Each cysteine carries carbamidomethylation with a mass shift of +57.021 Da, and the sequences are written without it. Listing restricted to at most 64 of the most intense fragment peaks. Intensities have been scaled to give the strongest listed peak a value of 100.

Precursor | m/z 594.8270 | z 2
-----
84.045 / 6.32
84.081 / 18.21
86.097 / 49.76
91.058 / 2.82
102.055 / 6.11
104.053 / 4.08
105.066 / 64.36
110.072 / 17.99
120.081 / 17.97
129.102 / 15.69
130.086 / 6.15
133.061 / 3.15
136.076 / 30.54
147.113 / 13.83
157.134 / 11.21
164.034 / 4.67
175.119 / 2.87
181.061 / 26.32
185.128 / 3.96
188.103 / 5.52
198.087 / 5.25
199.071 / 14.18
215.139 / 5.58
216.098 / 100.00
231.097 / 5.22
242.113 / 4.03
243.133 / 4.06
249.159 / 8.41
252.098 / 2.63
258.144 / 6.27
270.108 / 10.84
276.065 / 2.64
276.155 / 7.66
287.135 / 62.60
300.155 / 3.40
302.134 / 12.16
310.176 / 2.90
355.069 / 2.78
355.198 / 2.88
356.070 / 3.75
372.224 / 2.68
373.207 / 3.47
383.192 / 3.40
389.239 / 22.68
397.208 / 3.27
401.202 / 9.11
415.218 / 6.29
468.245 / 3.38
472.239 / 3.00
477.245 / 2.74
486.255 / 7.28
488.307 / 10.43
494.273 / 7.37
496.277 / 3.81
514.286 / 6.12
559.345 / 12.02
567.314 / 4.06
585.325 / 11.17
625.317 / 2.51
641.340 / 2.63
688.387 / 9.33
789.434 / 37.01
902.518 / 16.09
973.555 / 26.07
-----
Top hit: SQAITEAVLEK
Probability correct: 99%
Mods: none; Formula: C51H89N13O19; Calculated mass: 1187.6398 Da; Error: -0.3 ppm; Matched intensity: 66%; Backbone bonds with an ion: 9 of 10; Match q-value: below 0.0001; Protein: VWFA domain-containing protein (col6a1, A0A8P4GLQ6); Measured neutral mass: 1187.639 Da; Residues whose order the peaks leave open: S1-Q2
Ion assignments: 147.113 y1, 276.155 y2, 389.239 y3, 488.307 y4, 559.345 y5, 688.387 y6, 789.434 y7, 902.518 y8, 973.555 y9, 216.098 b2, 287.135 b3, 129.102 y1-H2O, 130.086 y1-NH3, 258.144 y2-H2O, 198.087 b2-H2O, 199.071 b2-NH3, 270.108 b3-NH3, 383.192 b4-NH3, 188.103 a2, 157.134 internal AI-CO, 185.128 internal AI, 215.139 internal IT, 231.097 internal TE, 243.133 internal LE, 300.155 internal EAV, 302.134 internal TEA, 401.202 internal TEAV, 415.218 internal AITE, 84.045 Imm-E-H2O, 84.081 Imm-K-NH3, 86.097 Imm-L/I, 102.055 Imm-E

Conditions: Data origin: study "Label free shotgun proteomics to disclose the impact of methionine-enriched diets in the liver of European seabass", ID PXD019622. The sample analysed here came from Dicentrarchus labrax. Sample details: material: liver; time: 85 days of feeding. The peptides result from digestion with trypsin. Instrument of acquisition: Q Exactive.